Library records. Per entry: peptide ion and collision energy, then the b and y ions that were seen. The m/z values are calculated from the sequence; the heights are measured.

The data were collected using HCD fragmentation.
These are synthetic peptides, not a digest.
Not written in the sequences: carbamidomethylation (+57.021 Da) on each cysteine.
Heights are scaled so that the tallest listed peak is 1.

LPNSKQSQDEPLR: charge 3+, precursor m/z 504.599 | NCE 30
mz = 629.3253; rel_int = 1.00; id = y5
mz = 385.2558; rel_int = 0.92; id = y3
mz = 699.8522; rel_int = 0.81; id = y12^2+
mz = 514.2984; rel_int = 0.51; id = y4
mz = 844.4159; rel_int = 0.24; id = y7
mz = 651.3259; rel_int = 0.22; id = y11^2+
mz = 175.1190; rel_int = 0.20; id = y1
mz = 757.3839; rel_int = 0.17; id = y6
mz = 193.1315; rel_int = 0.12; id = y3^2+
mz = 211.1441; rel_int = 0.12; id = b2
mz = 972.4745; rel_int = 0.12; id = y8
mz = 668.3726; rel_int = 0.11; id = b6
mz = 378.2060; rel_int = 0.05; id = b7^2+
mz = 594.3044; rel_int = 0.05; id = y10^2+
mz = 755.4046; rel_int = 0.05; id = b7
mz = 288.2030; rel_int = 0.04; id = y2
mz = 334.6899; rel_int = 0.04; id = b6^2+
mz = 499.7487; rel_int = 0.04; id = b9^2+
mz = 540.3140; rel_int = 0.03; id = b5
mz = 486.7409; rel_int = 0.02; id = y8^2+
mz = 550.7884; rel_int = 0.02; id = y9^2+
mz = 564.2700; rel_int = 0.02; id = b10^2+
mz = 883.4632; rel_int = 0.02; id = b8
mz = 1224.5854; rel_int = 0.02; id = b11
mz = 379.1956; rel_int = 0.01; id = y6^2+

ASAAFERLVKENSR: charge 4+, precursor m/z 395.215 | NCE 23
mz = 473.9283; rel_int = 1.00; id = y12^3+
mz = 502.9390; rel_int = 0.77; id = y13^3+
mz = 450.2492; rel_int = 0.39; id = y11^3+
mz = 674.8702; rel_int = 0.27; id = y11^2+
mz = 639.3517; rel_int = 0.26; id = y10^2+
mz = 159.0764; rel_int = 0.15; id = b2
mz = 426.5702; rel_int = 0.13; id = y10^3+
mz = 565.8174; rel_int = 0.08; id = y9^2+
mz = 505.2365; rel_int = 0.06; id = y4
mz = 633.3315; rel_int = 0.05; id = y5
mz = 501.2962; rel_int = 0.04; id = y8^2+
mz = 317.1694; rel_int = 0.03; id = y5^2+
mz = 230.1135; rel_int = 0.02; id = b3
mz = 376.1939; rel_int = 0.02; id = y3
mz = 710.3888; rel_int = 0.02; id = y12^2+

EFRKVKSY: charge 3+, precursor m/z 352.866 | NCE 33
mz = 182.0812; rel_int = 1.00; id = y1
mz = 438.2585; rel_int = 0.89; id = b7^2+
mz = 394.7425; rel_int = 0.42; id = b6^2+
mz = 397.2082; rel_int = 0.33; id = y3
mz = 312.6894; rel_int = 0.31; id = y5^2+
mz = 269.1132; rel_int = 0.29; id = y2
mz = 561.3143; rel_int = 0.27; id = b4
mz = 464.2742; rel_int = 0.26; id = y7^2+
mz = 433.2194; rel_int = 0.23; id = b3
mz = 660.3828; rel_int = 0.20; id = b5
mz = 390.7400; rel_int = 0.11; id = y6^2+
mz = 624.3715; rel_int = 0.10; id = y5
mz = 217.1133; rel_int = 0.08; id = b3^2+
mz = 199.1077; rel_int = 0.06; id = y3^2+
mz = 496.2766; rel_int = 0.06; id = y4
mz = 788.4777; rel_int = 0.02; id = b6

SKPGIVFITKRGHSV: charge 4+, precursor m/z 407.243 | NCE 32
mz = 522.8011; rel_int = 1.00; id = y9^2+
mz = 449.2669; rel_int = 0.52; id = y8^2+
mz = 784.4424; rel_int = 0.48; id = y7
mz = 392.7249; rel_int = 0.31; id = y7^2+
mz = 483.2926; rel_int = 0.30; id = b5
mz = 572.3353; rel_int = 0.23; id = y10^2+
mz = 205.1183; rel_int = 0.14; id = y2
mz = 370.2085; rel_int = 0.13; id = b4
mz = 216.1343; rel_int = 0.10; id = b2
mz = 683.3947; rel_int = 0.10; id = y6
mz = 897.5265; rel_int = 0.10; id = y8
mz = 470.9454; rel_int = 0.07; id = y13^3+
mz = 657.3881; rel_int = 0.07; id = y12^2+
mz = 118.0863; rel_int = 0.05; id = y1
mz = 555.2997; rel_int = 0.05; id = y5
mz = 582.3610; rel_int = 0.05; id = b6
mz = 348.8698; rel_int = 0.04; id = y9^3+
mz = 1044.5948; rel_int = 0.03; id = y9
mz = 342.1772; rel_int = 0.02; id = y3
mz = 399.1987; rel_int = 0.02; id = y4
mz = 628.8773; rel_int = 0.02; id = y11^2+

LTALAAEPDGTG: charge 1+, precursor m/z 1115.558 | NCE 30
mz = 446.1881; rel_int = 1.00; id = y5
mz = 286.1761; rel_int = 0.19; id = b3
mz = 470.2973; rel_int = 0.14; id = b5
mz = 541.3344; rel_int = 0.13; id = b6
mz = 670.3770; rel_int = 0.11; id = b7
mz = 399.2602; rel_int = 0.09; id = b4
mz = 575.2308; rel_int = 0.06; id = y6
mz = 215.1390; rel_int = 0.04; id = b2
mz = 349.1354; rel_int = 0.04; id = y4
mz = 646.2679; rel_int = 0.03; id = y7

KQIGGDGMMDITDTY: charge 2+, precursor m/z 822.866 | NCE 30
mz = 1033.4441; rel_int = 1.00; id = b10
mz = 283.1288; rel_int = 0.88; id = y2
mz = 182.0812; rel_int = 0.54; id = y1
mz = 1146.5282; rel_int = 0.54; id = b11
mz = 787.3767; rel_int = 0.38; id = b8
mz = 370.2449; rel_int = 0.31; id = b3
mz = 918.4172; rel_int = 0.29; id = b9
mz = 517.2257; rel_int = 0.28; id = b10^2+
mz = 624.2916; rel_int = 0.20; id = b12^2+
mz = 599.3148; rel_int = 0.19; id = b6
mz = 1247.5759; rel_int = 0.19; id = b12
mz = 732.3289; rel_int = 0.16; id = b14^2+
mz = 1362.6028; rel_int = 0.15; id = b13
mz = 499.2035; rel_int = 0.12; id = y4
mz = 257.1608; rel_int = 0.08; id = b2
mz = 681.8051; rel_int = 0.08; id = b13^2+
mz = 398.1558; rel_int = 0.07; id = y3
mz = 656.3362; rel_int = 0.07; id = b7
mz = 427.2664; rel_int = 0.06; id = b4
mz = 484.2878; rel_int = 0.05; id = b5
mz = 573.7678; rel_int = 0.04; id = b11^2+

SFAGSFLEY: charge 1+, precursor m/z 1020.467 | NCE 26
mz = 597.2667; rel_int = 1.00; id = b6
mz = 710.3508; rel_int = 1.00; id = b7
mz = 839.3934; rel_int = 0.94; id = b8
mz = 786.3668; rel_int = 0.41; id = y7
mz = 363.1663; rel_int = 0.39; id = b4
mz = 450.1983; rel_int = 0.37; id = b5
mz = 571.2762; rel_int = 0.33; id = y4
mz = 311.1237; rel_int = 0.27; id = y2
mz = 235.1077; rel_int = 0.20; id = b2
mz = 424.2078; rel_int = 0.20; id = y3
mz = 715.3297; rel_int = 0.14; id = y6
mz = 306.1448; rel_int = 0.12; id = b3
mz = 658.3083; rel_int = 0.08; id = y5

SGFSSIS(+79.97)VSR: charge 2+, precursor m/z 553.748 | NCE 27
mz = 815.3658; rel_int = 1.00; id = y7
mz = 728.3339; rel_int = 0.55; id = y6
mz = 292.1292; rel_int = 0.44; id = b3
mz = 528.2178; rel_int = 0.37; id = y4
mz = 481.7208; rel_int = 0.27; id = y8^2+
mz = 262.1510; rel_int = 0.18; id = y2
mz = 379.1612; rel_int = 0.18; id = b4
mz = 145.0608; rel_int = 0.12; id = b2
mz = 641.3018; rel_int = 0.12; id = y5
mz = 408.1866; rel_int = 0.09; id = y7^2+
mz = 175.1190; rel_int = 0.08; id = y1
mz = 361.2194; rel_int = 0.08; id = y3
mz = 962.4343; rel_int = 0.08; id = y8
mz = 466.1932; rel_int = 0.04; id = b5
mz = 364.6706; rel_int = 0.02; id = y6^2+
mz = 510.2315; rel_int = 0.02; id = y9^2+
mz = 1019.4557; rel_int = 0.02; id = y9
mz = 321.1545; rel_int = 0.01; id = y5^2+

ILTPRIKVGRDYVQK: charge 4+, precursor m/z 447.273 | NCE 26
mz = 520.6387; rel_int = 1.00; id = y13^3+
mz = 558.3334; rel_int = 0.76; id = y14^3+
mz = 486.9562; rel_int = 0.13; id = y12^3+
mz = 227.1754; rel_int = 0.09; id = b2
mz = 147.1128; rel_int = 0.04; id = y1
mz = 547.3262; rel_int = 0.01; id = b14^3+

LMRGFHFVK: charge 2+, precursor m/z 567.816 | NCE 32
mz = 445.2287; rel_int = 1.00; id = b7^2+
mz = 371.6945; rel_int = 0.86; id = b6^2+
mz = 742.3817; rel_int = 0.60; id = b6
mz = 147.1128; rel_int = 0.32; id = y1
mz = 246.1812; rel_int = 0.27; id = y2
mz = 494.7629; rel_int = 0.26; id = b8^2+
mz = 889.4501; rel_int = 0.25; id = b7
mz = 988.5186; rel_int = 0.15; id = b8
mz = 393.2496; rel_int = 0.12; id = y3
mz = 605.3228; rel_int = 0.07; id = b5
mz = 401.2329; rel_int = 0.03; id = b3
mz = 734.3984; rel_int = 0.03; id = y6
mz = 511.2737; rel_int = 0.02; id = y8^2+
mz = 530.3085; rel_int = 0.02; id = y4
mz = 1021.5400; rel_int = 0.01; id = y8